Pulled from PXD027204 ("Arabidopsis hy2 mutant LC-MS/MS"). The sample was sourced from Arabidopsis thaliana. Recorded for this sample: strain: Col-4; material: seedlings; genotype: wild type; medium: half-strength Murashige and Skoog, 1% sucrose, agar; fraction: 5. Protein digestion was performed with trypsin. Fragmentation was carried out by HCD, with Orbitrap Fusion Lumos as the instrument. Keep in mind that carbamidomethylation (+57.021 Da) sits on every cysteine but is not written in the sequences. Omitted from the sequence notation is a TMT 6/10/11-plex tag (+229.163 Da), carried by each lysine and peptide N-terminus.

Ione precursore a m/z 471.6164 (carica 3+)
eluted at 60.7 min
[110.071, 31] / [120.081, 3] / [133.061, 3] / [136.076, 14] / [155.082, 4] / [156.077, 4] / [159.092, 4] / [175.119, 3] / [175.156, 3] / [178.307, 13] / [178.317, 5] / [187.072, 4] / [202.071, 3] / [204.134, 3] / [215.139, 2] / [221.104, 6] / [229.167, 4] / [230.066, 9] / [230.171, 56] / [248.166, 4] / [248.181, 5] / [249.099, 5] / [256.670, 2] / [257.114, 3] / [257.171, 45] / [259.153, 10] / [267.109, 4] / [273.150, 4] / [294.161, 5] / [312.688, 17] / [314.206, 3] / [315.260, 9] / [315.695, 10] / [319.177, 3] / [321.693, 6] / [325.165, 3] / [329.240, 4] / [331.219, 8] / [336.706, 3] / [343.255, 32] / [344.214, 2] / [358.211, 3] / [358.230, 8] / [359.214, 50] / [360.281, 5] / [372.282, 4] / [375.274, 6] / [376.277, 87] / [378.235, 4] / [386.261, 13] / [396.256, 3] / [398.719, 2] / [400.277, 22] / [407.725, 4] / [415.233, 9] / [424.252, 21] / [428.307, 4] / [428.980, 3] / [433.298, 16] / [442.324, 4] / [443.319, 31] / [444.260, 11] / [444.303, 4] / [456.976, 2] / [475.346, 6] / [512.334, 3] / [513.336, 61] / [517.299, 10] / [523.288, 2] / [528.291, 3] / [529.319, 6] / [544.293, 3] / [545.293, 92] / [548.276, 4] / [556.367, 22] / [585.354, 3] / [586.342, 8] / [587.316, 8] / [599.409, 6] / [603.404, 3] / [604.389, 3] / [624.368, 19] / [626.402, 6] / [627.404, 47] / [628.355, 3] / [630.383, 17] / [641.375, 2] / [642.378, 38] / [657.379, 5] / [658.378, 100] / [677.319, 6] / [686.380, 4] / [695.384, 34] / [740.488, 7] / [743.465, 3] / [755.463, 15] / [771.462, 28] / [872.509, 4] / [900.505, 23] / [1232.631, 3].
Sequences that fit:
1. EWIIEHK (prob. 0.99)
Modified residues: only the fixed ones | Cleavages seen: 6 of 6 | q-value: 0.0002
Fragment assignments: 110.071 Imm-H, 159.092 Imm-W, 230.171 tag ion, 249.099 internal EH-H2O, 257.171 y2^2+, 267.109 internal EH, 312.688 y3-H2O^2+, 321.693 y3^2+, 331.219 a1, 359.214 b1, 376.277 y1, 378.235 y4^2+, 513.336 y2, 517.299 a2, 545.293 b2, 624.368 y3-H2O, 630.383 a3, 642.378 y3, 658.378 b3, 743.465 a4, 755.463 y4, 771.462 b4, 872.509 a5, 900.505 b5